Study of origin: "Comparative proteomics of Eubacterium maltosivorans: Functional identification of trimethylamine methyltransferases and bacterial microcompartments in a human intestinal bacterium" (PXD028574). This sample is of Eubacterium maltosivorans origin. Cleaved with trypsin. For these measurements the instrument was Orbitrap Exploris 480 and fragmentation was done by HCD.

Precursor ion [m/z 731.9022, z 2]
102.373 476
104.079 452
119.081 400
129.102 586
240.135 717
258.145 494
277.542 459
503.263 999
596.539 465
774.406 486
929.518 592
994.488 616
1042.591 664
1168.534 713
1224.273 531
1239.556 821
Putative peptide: EKYLAELLPMQK (0.90)
Mods: none | Share of listed intensity explained: 43% | Cleavages seen: 4 of 11 | Order taken from the database: E1-K2, A5-L8, P9-K12
Marked peaks: [(503.263, "y4"), (929.518, "y8"), (1042.591, "y9"), (258.145, "b2"), (129.102, "y1-H2O"), (240.135, "b2-H2O")]